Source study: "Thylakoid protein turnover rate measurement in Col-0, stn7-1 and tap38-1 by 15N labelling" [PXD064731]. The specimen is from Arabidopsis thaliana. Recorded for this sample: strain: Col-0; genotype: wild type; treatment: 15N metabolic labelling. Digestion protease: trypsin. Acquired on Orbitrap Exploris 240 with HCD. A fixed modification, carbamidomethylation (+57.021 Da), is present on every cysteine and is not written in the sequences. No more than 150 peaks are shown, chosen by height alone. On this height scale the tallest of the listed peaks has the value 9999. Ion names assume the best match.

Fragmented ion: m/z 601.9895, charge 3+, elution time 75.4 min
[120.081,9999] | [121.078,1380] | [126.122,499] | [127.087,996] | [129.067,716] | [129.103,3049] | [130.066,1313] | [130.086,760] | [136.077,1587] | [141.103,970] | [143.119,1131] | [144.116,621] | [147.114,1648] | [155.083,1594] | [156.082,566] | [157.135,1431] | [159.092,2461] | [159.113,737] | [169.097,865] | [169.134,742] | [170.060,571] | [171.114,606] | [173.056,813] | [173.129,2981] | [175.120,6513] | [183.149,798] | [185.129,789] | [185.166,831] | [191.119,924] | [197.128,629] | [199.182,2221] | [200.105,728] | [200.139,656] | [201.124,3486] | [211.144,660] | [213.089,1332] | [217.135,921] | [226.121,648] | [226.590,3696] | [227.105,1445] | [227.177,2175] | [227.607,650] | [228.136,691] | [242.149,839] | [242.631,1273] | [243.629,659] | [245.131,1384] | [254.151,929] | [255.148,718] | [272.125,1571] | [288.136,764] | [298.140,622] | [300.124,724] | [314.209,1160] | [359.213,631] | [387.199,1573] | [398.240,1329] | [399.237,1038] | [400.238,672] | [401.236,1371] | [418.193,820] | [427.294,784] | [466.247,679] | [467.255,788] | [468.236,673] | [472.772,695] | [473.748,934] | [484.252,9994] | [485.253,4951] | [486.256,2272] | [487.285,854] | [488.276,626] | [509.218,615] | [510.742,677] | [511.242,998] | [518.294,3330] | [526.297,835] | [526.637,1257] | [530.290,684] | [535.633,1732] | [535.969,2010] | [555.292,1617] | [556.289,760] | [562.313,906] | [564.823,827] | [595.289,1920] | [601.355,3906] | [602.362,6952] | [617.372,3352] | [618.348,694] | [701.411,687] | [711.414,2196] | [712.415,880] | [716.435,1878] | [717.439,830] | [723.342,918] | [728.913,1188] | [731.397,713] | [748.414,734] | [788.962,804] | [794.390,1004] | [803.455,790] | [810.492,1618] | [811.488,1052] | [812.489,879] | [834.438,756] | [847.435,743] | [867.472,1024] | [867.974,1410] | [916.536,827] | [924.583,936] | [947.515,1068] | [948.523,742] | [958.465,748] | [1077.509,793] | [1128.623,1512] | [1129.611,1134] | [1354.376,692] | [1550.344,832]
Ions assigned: immonium F 120.081, b2 173.056, y1 175.120, b3 272.125, int VTL 314.209, y3-H2O 399.237, y4 518.294, y10++ 564.823, y5 617.372, y6 716.435, y6 isotope 717.439, y13++ 731.397, y8 916.536, y10 1128.623
Possible peptides:
1) GDVAFSVPDSLVVTLER (99%)
Modifications: none
Elemental formula: C80H130N20O27
Observed mass: 1802.947 Da
Order not fixed by the main ion series: G1-D2, F5-V7, P8-D9, S10-L11, T14-E16